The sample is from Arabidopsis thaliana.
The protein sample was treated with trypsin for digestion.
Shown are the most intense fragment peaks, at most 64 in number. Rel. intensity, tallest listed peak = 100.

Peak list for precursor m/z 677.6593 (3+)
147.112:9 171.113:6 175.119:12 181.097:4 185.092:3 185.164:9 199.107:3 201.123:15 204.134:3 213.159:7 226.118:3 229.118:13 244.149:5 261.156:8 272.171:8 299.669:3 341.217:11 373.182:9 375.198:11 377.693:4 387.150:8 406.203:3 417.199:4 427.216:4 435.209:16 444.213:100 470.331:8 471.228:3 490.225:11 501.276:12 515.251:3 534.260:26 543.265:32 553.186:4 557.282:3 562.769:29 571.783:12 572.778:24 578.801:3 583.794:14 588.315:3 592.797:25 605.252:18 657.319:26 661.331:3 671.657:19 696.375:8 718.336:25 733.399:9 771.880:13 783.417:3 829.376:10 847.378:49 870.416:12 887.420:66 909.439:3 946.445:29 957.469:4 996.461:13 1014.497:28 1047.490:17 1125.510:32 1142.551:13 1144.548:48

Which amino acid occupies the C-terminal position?
Lysine [K].

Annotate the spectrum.
147.11 [y1], 171.11 [PT-28 internal], 181.10 [PT-18 internal], 185.09 [PS internal], 199.11 [PT internal], 201.12 [TV internal], 229.12 [VE internal], 261.16 [y2], 299.67 [b5^2+], 373.18 [b3], 375.20 [y3], 377.69 [b7-18^2+], 387.15 [PSSD internal], 427.22 [PTVE internal], 435.21 [b8-18^2+], 444.21 [b8^2+], 490.23 [y4], 501.28 [b4], 515.25 [y9-18^2+], 534.26 [b10-18^2+], 543.27 [b10^2+], 572.78 [y10^2+], 583.79 [b11-18^2+], 592.80 [b11^2+], 605.25 [y5], 657.32 [b12^2+], 671.66 [parent-18^3+], 718.34 [y6], 829.38 [y7-18], 847.38 [y7], 887.42 [b8], 946.45 [y8], 1047.49 [y9], 1144.55 [y10]

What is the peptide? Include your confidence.
1. RSEKPSSDPTVEIDDNNK 0.99

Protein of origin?
(thale cress) hypothetical protein (AT9943_LOCUS15880, A0A7G2EYS7), residues 720 to 737 (shared; other genes: 2).

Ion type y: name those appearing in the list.
y1, y2, y3, y4, y5, y6, y7, y8, y9 and y10.